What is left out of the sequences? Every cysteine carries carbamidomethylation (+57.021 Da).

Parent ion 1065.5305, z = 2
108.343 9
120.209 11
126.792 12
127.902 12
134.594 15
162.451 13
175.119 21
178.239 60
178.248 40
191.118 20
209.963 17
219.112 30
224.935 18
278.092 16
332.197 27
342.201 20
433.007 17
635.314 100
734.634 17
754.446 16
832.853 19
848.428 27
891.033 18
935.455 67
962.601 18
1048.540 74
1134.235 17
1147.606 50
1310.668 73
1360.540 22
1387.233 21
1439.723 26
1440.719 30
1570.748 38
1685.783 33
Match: FALLDMEYVLSNVPAYER, probability 99%
Molecular formula: C98H148N22O29S; Mass error: -1.8 ppm; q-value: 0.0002
Assigned peaks:
  175.119 y1
  191.118 a2
  219.112 b2
  332.197 b3
  342.201 LLD internal
  635.314 y5
  848.428 y7
  935.455 y8
  1048.540 y9
  1147.606 y10
  1310.668 y11
  1439.723 y12
  1440.719 y12 13C
  1570.748 y13
  1685.783 y14

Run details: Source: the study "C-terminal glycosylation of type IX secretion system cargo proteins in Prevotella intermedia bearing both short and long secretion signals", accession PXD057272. The material is from Prevotella intermedia ATCC 25611 = DSM 20706. Digest: trypsin. Precursors were fragmented using HCD; instrument: Orbitrap Fusion Lumos.